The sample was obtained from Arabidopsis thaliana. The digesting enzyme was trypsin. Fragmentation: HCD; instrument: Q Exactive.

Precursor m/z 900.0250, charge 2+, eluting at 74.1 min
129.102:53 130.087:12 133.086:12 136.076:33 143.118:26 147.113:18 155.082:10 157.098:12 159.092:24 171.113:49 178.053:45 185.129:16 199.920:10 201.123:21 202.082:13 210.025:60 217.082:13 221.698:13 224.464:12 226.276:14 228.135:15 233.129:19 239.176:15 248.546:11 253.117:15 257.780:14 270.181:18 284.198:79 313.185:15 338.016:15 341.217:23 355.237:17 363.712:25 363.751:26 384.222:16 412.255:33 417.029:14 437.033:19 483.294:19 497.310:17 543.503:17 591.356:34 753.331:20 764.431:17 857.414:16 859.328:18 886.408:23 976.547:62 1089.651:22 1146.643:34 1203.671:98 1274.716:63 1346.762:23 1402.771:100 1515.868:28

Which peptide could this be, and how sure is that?
1. VAILGAAGGIGQSLSLLMK: secure

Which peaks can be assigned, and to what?
147.11 (y1) | 591.36 (y5) | 976.55 (y9) | 1089.65 (y10) | 1146.64 (y11) | 1203.67 (y12) | 1274.72 (y13) | 1402.77 (y15) | 1515.87 (y16) | 171.11 (b2) | 284.20 (b3) | 129.10 (y1-H2O) | 130.09 (y1-NH3) | 143.12 (a2) | 185.13 (int(AI)) | 201.12 (int(SL)) | 228.14 (int(GGI)) | 313.19 (int(LGAA)) | 355.24 (int(AILG))

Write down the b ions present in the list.
b2 and b3.

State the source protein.
Malate dehydrogenase 2, peroxisomal (PMDH2, Q9ZP05), residues 45 to 63 (shared; other genes: 1).

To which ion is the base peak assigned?
The peak at m/z 1402.771 is y15: the last 15 residues (GAAGGIGQSLSLLMK), charge 1+.

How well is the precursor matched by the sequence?
Error -1.8 ppm vs. calculated m/z 900.0266.